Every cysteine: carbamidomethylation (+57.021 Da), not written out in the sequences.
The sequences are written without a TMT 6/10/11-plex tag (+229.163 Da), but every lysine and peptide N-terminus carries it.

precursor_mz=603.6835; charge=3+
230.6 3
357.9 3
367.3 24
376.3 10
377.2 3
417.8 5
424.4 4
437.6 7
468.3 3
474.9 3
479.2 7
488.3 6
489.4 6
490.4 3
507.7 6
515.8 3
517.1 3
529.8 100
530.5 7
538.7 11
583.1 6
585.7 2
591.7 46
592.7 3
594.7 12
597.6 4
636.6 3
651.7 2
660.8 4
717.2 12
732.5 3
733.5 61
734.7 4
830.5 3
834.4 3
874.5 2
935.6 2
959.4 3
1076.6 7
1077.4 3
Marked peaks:
529.8: b10-H2O 2+
733.5: y4
367.3: y4 2+
717.2: b13 2+
538.7: b10 2+
376.3: y1
479.2: b9-H2O 2+
1076.6: b10
489.4: y2
583.1: y9 2+
488.3: b9 2+
417.8: y5 2+
636.6: y3
1077.4: b10 13C
834.4: y5
468.3: y6 2+
732.5: b6
377.2: y1 13C
935.6: y6
874.5: b8
Possible peptides:
1. GMGAVSAATTPFLK: 99%
Intensity explained: 69%; Bond coverage: 8 of 13; Source protein: Methionine gamma-lyase (PAPYR_5066, A0ABQ8UQM8); Protein's organism: Paratrimastix pyriformis; Peptide ends: one end was not made by the enzyme; Residues the ladder does not order: G1-V5

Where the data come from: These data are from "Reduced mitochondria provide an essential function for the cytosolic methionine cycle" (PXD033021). Taxon: Paratrimastix pyriformis. Sample conditions: material: cells; tmt channels: differential centrifugation subcellular fractions (LOPIT). Digested with trypsin. Spectra were acquired by CID fragmentation; the instrument was Orbitrap Fusion. Fragment masses are of low resolution, good to about 0.5 m/z.